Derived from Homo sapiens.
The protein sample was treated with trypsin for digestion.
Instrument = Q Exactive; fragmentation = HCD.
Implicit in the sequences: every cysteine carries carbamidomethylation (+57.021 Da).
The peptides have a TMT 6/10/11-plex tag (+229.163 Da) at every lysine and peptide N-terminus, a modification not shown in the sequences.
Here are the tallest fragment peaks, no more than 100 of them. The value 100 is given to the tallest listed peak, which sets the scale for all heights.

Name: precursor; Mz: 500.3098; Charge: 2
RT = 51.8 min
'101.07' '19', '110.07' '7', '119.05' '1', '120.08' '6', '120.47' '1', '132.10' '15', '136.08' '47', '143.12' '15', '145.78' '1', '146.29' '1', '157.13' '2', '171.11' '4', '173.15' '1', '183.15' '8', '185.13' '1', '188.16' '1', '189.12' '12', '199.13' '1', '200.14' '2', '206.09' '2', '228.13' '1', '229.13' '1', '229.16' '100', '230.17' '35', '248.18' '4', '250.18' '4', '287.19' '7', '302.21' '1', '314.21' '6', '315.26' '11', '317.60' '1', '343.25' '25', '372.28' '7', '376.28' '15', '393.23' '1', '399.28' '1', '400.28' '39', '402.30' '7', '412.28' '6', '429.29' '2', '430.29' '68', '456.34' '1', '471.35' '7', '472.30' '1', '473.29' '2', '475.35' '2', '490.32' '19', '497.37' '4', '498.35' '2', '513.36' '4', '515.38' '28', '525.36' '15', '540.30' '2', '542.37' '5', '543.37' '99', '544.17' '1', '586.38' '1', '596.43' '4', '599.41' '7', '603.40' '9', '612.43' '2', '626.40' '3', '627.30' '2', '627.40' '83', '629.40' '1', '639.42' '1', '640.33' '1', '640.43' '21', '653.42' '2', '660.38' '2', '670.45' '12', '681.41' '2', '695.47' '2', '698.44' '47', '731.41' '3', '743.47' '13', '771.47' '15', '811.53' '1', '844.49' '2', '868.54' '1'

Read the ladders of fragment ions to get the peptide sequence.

Taking the precursor at m/z 500.3098 with its charge of 2+, we get a neutral mass of 998.605 Da.

For the b series, read from the N-terminus and start from a proton (1.007):
b1 343.25: +342.24 = L/I with the terminal +229.16
b2 430.29: +87.04 = S
b3 543.37: +113.08 = L/I
b4 640.43: +97.06 = P
b5 771.47: +131.04 = M
Mass difference, last b ion to MH+ minus H2O: 210.13 = a gap that fits L/I + P (order open)

Sequence with mass gaps: LSLPM<gap 210.13>. Mass does not tell L from I, so L stands for either.

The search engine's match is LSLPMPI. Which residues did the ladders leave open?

PI weighs 210.137, for the gap of 210.13.
Peptide mass: 998.604 Da (calculated).

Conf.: 0.98
Matched peaks: 132.10: y1, 229.16: y2, 230.17: intact tag, 315.26: a1, 343.25: b1, 402.30: a2, 412.28: b2-H2O, 430.29: b2, 515.38: a3, 525.36: b3-H2O, 543.37: b3, 612.43: a4, 640.43: b4, 743.47: a5, 771.47: b5